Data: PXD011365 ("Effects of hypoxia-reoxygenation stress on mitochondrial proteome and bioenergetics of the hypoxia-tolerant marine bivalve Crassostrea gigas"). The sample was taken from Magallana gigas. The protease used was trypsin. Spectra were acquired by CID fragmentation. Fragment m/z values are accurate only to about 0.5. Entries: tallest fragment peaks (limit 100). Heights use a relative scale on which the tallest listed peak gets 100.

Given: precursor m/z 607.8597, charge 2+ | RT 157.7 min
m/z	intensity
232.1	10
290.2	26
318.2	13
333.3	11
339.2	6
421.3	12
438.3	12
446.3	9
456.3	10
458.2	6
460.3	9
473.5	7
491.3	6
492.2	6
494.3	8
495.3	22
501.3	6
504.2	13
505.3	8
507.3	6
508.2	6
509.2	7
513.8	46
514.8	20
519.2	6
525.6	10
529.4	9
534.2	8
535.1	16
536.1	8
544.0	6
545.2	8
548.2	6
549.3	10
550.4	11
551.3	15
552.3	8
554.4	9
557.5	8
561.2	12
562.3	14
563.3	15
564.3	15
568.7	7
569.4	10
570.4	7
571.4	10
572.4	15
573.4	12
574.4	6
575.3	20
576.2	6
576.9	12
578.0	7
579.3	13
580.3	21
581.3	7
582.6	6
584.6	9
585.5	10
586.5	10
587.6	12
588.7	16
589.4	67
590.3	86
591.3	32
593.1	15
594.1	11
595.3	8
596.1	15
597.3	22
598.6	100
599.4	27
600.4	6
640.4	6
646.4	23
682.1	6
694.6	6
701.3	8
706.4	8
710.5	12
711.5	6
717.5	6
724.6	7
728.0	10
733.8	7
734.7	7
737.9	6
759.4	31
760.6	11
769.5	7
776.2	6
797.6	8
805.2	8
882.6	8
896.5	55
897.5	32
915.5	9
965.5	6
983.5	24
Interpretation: SVLGVLAELTGR
ID confidence: 99%
Close rivals: none close
Theoretical neutral mass: 1213.7030 Da
Error: +1.5 ppm
Intensity explained: 23%
Backbone bonds with an ion: 7 of 11
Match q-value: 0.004
Protein match: Pyruvate dehydrogenase E1 component subunit alpha (A0A8W8JG17)
Location: 129-140
Protein's organism: Magallana gigas
Measured neutral mass: 1213.705 Da
Fragment ions:
598.6  precursor-H2O²⁺
759.4  y7
983.5  b10
646.4  y6
575.3  y5
551.3  b6-H2O
438.3  b5-H2O
333.3  y3
456.3  b5
569.4  b6
232.1  y2
446.3  y4
915.5  y9
882.6  b9
769.5  b8
339.2  b4-H2O
965.5  b10-H2O
640.4  b7
576.2  y5 13C